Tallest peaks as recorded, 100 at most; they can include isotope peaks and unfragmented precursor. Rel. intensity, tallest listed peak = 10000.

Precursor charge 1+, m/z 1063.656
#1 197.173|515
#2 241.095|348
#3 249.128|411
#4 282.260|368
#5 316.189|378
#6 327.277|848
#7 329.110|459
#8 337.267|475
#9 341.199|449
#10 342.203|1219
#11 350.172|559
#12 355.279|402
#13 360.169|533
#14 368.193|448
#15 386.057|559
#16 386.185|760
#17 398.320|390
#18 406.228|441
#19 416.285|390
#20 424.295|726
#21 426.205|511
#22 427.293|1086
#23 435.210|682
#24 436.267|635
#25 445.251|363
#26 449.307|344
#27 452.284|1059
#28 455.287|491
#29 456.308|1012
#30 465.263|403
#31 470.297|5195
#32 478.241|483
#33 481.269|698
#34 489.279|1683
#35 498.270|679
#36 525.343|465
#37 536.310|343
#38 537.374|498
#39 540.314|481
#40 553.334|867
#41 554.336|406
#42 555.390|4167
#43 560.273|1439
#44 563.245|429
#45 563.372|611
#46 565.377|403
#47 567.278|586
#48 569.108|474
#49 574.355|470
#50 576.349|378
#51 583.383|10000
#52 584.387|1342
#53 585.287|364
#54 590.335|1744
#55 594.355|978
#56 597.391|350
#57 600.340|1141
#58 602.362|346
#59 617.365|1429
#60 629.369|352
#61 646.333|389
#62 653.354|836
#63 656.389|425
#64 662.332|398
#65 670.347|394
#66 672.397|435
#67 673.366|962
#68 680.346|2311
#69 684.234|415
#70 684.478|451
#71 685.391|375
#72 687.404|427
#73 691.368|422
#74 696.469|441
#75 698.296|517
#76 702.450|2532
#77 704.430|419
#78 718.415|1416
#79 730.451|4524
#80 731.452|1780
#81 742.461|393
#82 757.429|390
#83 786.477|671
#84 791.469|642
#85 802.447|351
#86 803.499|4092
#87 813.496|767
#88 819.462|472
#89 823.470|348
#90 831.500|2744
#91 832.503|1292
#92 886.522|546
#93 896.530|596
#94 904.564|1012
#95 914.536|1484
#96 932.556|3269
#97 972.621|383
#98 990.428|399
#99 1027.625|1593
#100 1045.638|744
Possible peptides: {"KIIDIFTTL": "confident, 99%"}
Chemical formula: C51H86N10O14 | Calculated monoisotopic mass: 1062.6325 Da | Explained intensity: 56% | Bond coverage: 6 of 8 | Source protein: Dynein axonemal heavy chain 5 (DNAH5, Q8TE73) | Location: 482-490 | Organism: Homo sapiens
Labelled peaks:
y4	481.27
y5	594.36
b3	355.28
b4	470.30
b5	583.38
b6	730.45
b7	831.50
b8	932.56
y3-H2O	316.19
y5-H2O	576.35
y6-H2O	691.37
b4-H2O	452.28
b5-H2O	565.38
b7-H2O	813.50
b8-H2O	914.54
a3	327.28
a5	555.39
a6	702.45
a7	803.50
a8	904.56
precursor-H2O	1045.64
int. IID	342.20
int. FTT	350.17
int. IIDI	455.29
int. IDIF	489.28
b5 13C	584.39
b6 13C	731.45
b7 13C	832.50

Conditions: The biological material was derived from Homo sapiens. Conditions of this sample: material: pancreatic islets; clinical group: non-diabetic donor; treatment: none (untreated); extract: HLA class I-bound peptides (W6/32 immunoprecipitation). No protease was added before measurement. Measured on timsTOF SCP.